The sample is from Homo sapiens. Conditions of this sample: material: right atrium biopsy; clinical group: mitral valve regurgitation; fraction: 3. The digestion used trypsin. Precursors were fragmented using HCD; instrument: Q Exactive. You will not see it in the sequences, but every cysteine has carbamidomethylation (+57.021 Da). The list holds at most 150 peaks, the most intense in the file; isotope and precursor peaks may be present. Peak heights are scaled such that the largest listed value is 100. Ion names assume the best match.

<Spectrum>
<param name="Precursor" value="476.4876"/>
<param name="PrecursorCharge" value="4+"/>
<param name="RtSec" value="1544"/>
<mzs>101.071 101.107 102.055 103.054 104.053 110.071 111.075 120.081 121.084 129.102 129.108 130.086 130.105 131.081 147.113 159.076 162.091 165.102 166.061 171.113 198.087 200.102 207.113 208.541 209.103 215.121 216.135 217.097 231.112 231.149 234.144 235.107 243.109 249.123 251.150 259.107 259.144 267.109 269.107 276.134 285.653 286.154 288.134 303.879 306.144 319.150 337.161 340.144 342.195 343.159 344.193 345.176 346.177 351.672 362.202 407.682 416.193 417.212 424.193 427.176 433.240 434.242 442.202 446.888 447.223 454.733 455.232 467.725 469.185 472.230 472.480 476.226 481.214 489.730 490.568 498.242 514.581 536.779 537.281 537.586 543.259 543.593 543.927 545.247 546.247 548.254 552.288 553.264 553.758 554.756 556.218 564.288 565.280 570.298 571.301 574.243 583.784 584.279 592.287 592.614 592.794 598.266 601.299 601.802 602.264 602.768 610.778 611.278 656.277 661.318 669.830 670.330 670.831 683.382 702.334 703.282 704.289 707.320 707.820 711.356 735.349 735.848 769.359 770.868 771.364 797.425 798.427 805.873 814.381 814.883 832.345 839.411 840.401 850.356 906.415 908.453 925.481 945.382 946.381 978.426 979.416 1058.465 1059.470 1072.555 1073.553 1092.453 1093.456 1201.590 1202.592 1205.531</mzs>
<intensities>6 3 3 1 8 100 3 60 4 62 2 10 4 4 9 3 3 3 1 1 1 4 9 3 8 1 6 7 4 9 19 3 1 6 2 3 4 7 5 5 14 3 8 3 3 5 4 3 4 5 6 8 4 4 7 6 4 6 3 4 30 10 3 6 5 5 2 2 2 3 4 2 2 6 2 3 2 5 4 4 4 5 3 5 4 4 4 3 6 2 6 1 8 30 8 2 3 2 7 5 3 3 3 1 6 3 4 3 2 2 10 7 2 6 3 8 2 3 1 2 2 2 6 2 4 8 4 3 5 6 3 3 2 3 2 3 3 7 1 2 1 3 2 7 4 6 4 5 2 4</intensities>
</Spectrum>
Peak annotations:
| m/z | ion |
|---|---|
| 101.071 | imm. Q |
| 101.107 | a1 |
| 102.055 | imm. E |
| 104.053 | imm. M |
| 110.071 | imm. H |
| 111.075 | imm. H 13C |
| 120.081 | imm. F |
| 121.084 | imm. F 13C |
| 129.102 | y1-H2O |
| 130.086 | y1-NH3 |
| 130.105 | y1-H2O 13C |
| 131.081 | int SA-CO |
| 147.113 | y1 |
| 159.076 | int SA |
| 200.102 | int AQ |
| 207.113 | int FS-CO |
| 209.103 | int HA |
| 216.135 | y2-H2O |
| 217.097 | int FS-H2O |
| 234.144 | y2 |
| 235.107 | int FS |
| 243.109 | int QN |
| 251.150 | int LH |
| 259.144 | b2-NH3 |
| 267.109 | int HE |
| 269.107 | int MH |
| 276.134 | int FQ |
| 285.653 | y5^2+ |
| 286.154 | y5^2+ 13C |
| 288.134 | int FSA-H2O |
| 306.144 | int FSA |
| 337.161 | int HAQ |
| 340.144 | int AMH |
| 342.195 | y6^2+ |
| 343.159 | b6-NH3^2+ |
| 344.193 | y3-H2O |
| 345.176 | y3-NH3 |
| 346.177 | y3-NH3 13C |
| 351.672 | b6^2+ |
| 362.202 | y3 |
| 407.682 | b7-NH3^2+ |
| 416.193 | b7^2+ |
| 417.212 | b4-NH3 |
| 424.193 | int HAQS |
| 427.176 | int SAMH |
| 433.240 | y4 |
| 434.242 | y4 13C |
| 446.888 | y11^3+ |
| 447.223 | y11^3+ 13C |
| 454.733 | y8-NH3^2+ |
| 455.232 | y8-NH3^2+ 13C |
| 469.185 | int AMHE |
| 472.230 | prec-NH3^4+ |
| 472.480 | prec-NH3^4+ 13C |
| 481.214 | b8-NH3^2+ |
| 489.730 | b8^2+ |
| 490.568 | y12^3+ |
| 514.581 | b13^3+ |
| 536.779 | y9^2+ |
| 537.281 | a5 |
| 543.259 | y14^3+ |
| 543.593 | y14^3+ 13C |
| 543.927 | y14^3+ 13C2 |
| 545.247 | b9-NH3^2+ |
| 548.254 | b5-NH3 |
| 552.288 | y5-H2O |
| 553.758 | b9^2+ |
| 565.280 | b5 |
| 570.298 | y5 |
| 571.301 | y5 13C |
| 592.287 | y15^3+ |
| 601.299 | y10^2+ |
| 601.802 | y10^2+ 13C |
| 602.264 | b10-NH3^2+ |
| 602.768 | b10-NH3^2+ 13C |
| 610.778 | b10^2+ |
| 611.278 | b10^2+ 13C |
| 661.318 | y11-NH3^2+ |
| 669.830 | y11^2+ |
| 670.330 | y11^2+ 13C |
| 670.831 | y11^2+ 13C2 |
| 683.382 | y6 |
| 702.334 | b6 |
| 735.349 | y12^2+ |
| 735.848 | b12^2+ |
| 770.868 | y13^2+ |
| 771.364 | b13^2+ |
| 797.425 | y7 |
| 798.427 | y7 13C |
| 805.873 | y14-NH3^2+ |
| 814.381 | y14^2+ |
| 814.883 | y14^2+ 13C |
| 908.453 | y8-NH3 |
| 925.481 | y8 |
| 1072.555 | y9 |
| 1073.553 | y9 13C |
| 1201.590 | y10 |
| 1202.592 | y10 13C |
What it could be:
- KFSAMHEFQNLHAQSK | 0.99
Modifications: none; Molecular formula: C84H127N25O24S; Precursor error: +0.3 ppm; Explained intensity: 82%; Backbone bonds with an ion: 15 of 15; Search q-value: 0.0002; Organism: Homo sapiens; Observed mass: 1901.921 Da